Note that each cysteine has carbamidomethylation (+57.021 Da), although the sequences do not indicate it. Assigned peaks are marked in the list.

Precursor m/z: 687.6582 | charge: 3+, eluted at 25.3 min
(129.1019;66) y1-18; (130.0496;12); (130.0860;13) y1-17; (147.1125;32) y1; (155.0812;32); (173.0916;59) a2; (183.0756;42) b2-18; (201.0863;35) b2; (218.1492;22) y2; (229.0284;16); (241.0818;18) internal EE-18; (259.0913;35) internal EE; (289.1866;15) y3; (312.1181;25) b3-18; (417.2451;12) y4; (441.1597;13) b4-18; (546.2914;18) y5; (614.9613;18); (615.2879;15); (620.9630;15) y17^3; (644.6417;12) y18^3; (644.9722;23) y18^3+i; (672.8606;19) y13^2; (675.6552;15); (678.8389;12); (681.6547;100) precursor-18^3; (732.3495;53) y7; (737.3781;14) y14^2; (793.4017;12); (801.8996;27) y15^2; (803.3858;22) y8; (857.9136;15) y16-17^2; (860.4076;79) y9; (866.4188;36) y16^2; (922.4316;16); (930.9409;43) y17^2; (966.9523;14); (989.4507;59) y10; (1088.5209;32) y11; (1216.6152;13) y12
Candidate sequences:
1. EAEEEEKKVEGAGEEQAAK (confidence 99%)
Molecular formula: C84H137N23O37 | Explained intensity: 86% | Bond coverage: 17 of 18 | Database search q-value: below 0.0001 | Protein match: Neurofilament light polypeptide (NEFL, P07196) | Organism: Homo sapiens | Observed mass: 2059.953 Da | Order not fixed by the main ion series: G13-E14

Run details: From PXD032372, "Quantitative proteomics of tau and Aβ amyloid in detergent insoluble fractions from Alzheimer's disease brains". Origin (species): Homo sapiens. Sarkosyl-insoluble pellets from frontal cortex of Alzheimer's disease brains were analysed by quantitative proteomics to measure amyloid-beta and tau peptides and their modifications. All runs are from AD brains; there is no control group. Experimental condition: material: frontal cortex; clinical group: Alzheimer's disease. For digestion, trypsin was used. Instrument and fragmentation method: Orbitrap Eclipse, HCD.